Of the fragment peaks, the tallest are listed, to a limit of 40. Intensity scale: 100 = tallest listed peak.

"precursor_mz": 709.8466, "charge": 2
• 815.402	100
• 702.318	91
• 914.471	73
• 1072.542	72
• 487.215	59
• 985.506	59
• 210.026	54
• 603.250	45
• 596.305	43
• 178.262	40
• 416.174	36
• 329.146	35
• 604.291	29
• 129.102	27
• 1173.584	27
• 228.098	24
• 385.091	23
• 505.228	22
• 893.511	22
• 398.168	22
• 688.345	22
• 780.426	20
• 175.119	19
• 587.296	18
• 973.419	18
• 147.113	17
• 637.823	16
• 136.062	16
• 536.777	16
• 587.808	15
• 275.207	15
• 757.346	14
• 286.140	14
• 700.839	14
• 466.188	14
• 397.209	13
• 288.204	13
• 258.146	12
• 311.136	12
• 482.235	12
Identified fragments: 175.119 = y1 +R, 466.188 = y3 +C[+57.0215]M, 603.250 = y4 +H, 702.318 = y5 +V, 815.402 = y6 +I, 914.471 = y7 +V, 985.506 = y8 +A, 1072.542 = y9 +S, 536.777 = y9++, 1173.584 = y10 +T, 587.296 = y10++, 637.823 = y11++ +T, 505.228 = b5, 604.291 = b6 +V, 228.098 = b2-H2O, 329.146 = b3-H2O, 416.174 = b4-H2O, 487.215 = b5-H2O, 700.839 = parent-H2O++, 258.146 = int(SAV)
Possible peptides:
1. [+43.0058]-TTTSAVIVHC[+57.0215]MR (confidence 90%)
Elemental formula: C57H99N19O19S2
Calculated monoisotopic mass: 1417.6806 Da
Precursor error: -1.4 ppm
Explained intensity: 64%
Bonds covered: 10 of 11
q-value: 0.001
From protein: Carboxylesterase 1F (Ces1f, Q91WU0)
Location: 275-286
Taxon: Mus musculus
Observed mass: 1417.679 Da
Order not shown by the fragments: C10-M11

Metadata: Material from Mus musculus was analysed. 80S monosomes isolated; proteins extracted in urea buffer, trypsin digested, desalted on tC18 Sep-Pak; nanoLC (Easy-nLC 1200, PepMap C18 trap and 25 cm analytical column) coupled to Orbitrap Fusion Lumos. The sample: material: kidney; time: adult; extract: 80S ribosome (monosome) proteins. Proteolysis was carried out with trypsin. Data were collected with HCD fragmentation on Orbitrap Fusion Lumos.